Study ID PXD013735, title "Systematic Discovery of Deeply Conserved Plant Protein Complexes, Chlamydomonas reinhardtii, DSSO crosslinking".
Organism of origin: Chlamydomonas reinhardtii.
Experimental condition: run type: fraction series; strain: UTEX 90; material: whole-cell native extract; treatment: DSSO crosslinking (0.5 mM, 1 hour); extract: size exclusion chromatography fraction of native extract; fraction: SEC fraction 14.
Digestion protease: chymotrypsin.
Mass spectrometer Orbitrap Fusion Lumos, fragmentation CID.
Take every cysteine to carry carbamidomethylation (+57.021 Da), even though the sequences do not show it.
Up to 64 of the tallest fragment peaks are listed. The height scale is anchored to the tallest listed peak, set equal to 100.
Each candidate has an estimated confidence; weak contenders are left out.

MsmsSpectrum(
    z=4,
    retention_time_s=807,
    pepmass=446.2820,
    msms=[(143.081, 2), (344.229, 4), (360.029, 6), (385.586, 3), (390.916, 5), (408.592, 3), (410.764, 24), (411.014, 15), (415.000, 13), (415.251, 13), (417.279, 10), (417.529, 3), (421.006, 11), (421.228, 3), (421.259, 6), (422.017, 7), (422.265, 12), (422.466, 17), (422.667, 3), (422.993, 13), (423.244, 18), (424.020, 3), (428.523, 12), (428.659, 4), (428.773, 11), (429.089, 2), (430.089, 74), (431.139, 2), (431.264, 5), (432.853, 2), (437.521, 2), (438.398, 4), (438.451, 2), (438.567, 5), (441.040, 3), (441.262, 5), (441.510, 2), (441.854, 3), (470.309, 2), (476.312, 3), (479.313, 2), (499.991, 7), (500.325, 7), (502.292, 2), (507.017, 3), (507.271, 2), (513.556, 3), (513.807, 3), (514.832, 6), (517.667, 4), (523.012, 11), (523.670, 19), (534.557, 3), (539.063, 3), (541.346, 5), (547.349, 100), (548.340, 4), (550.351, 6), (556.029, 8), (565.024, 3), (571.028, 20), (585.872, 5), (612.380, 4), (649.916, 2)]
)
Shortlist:
1. AAAAAKKAAAAAKKKAKAAA: 99%
Modifications: none
Elemental formula: C78H144N26O21
Calculated monoisotopic mass: 1781.0999 Da
Error: -0.6 ppm
Intensity explained: 48%
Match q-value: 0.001
Species: Chlamydomonas reinhardtii
Observed mass: 1781.099 Da
Residues whose order the peaks leave open: A11-K13, A16-K17
Annotation:
431.264	y5
344.229	y7 2+
479.313	y10 2+
514.832	y11 2+
550.351	y12 2+
585.872	y13 2+
390.916	y13 3+
649.916	y14 2+
476.312	y15 3+
499.991	y16 3+
523.670	y17 3+
547.349	y18 3+
410.764	y18 4+
571.028	y19 3+
428.523	y19 4+
143.081	b2
612.380	b7
548.340	b13 2+
408.592	b14 3+
517.667	b17 3+
541.346	b18 3+
565.024	b19 3+
411.014	y18 4+ 13C
428.773	y19 4+ 13C
500.325	y16 3+ 13C